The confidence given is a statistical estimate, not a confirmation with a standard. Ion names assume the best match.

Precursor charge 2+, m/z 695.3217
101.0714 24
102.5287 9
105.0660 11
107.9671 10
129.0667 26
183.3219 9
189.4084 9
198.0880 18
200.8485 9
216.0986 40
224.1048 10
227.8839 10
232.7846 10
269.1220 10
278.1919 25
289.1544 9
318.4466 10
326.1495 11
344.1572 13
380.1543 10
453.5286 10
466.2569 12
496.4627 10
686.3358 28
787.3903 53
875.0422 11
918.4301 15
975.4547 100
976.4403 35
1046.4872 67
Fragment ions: a2+ (101.0714), b2+ (129.0667), b3-H2O+ (198.0880), b3+ (216.0986), y2+ (278.1919), b4-H2O+ (326.1495), b4+ (344.1572), y4+ (466.2569), y6+ (686.3358), y7+ (787.3903), y8+ (918.4301), y9+ (975.4547), y10+ (1046.4872)
Assignment: GASQAGMTGYGMPR(+6.02) - firm
Modifications: a heavy SILAC label on R14
Chemical formula: C50[13C]6H90N18O19S2
Matched intensity: 69%
Cleavages seen: 9 of 13
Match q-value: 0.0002
Precursor neutral mass: 1388.629 Da

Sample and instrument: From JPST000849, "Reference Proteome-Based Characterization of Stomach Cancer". The sample was obtained from Homo sapiens. The sample: strain: MKN-74; material: cells; health: stomach cancer; fraction: fraction 7. The enzyme used for digestion was trypsin. Fragment spectra were generated by HCD and measured on Q Exactive.